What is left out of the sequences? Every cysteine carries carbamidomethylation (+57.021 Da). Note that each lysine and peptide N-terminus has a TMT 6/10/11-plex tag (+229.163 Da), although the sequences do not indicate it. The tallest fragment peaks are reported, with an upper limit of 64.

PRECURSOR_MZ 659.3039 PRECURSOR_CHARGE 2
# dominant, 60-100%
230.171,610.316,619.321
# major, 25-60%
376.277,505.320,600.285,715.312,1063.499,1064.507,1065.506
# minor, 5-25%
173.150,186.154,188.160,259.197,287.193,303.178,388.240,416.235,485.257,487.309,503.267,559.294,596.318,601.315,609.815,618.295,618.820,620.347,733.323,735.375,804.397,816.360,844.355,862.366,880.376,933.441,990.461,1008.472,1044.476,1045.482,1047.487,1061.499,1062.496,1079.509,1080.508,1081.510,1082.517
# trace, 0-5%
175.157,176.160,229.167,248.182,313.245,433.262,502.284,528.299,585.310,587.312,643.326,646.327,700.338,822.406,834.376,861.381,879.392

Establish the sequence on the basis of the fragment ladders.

With m/z 659.3039 and charge 2+, the precursor has a neutral mass of 1316.593 Da.

Stepping through the y ions from the C-terminus, beginning from water plus a proton (19.018):
y1 376.277: +357.259 = K(+229.16)
y2 505.320: +129.043 = E
y3 620.347: +115.027 = D
y4 735.375: +115.028 = D
Going from the last y ion to the whole peptide (MH+): 582.23 = an unassigned stretch

b series, N-terminal end first, starting from the mass of a proton (1.007):
b1 287.193: +286.186 = G with the terminal +229.16
b2 416.235: +129.042 = E

The complement of y 735.375 lies 167.00 from b 416.235: S(+79.97)

Result: GES[+79.9663]DDEK, 1316.590 Da (calculated).

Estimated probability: 99%
Explained peaks:
376.277 → y1
505.320 → y2
620.347 → y3
735.375 → y4
287.193 → b1
416.235 → b2
487.309 → y2-H2O
804.397 → y5-H3PO4
933.441 → y6-H3PO4
485.257 → b3-H3PO4
600.285 → b4-H3PO4
715.312 → b5-H3PO4
844.355 → b6-H3PO4
259.197 → a1
388.240 → a2
610.316 → precursor-H3PO4^2+
230.171 → whole tag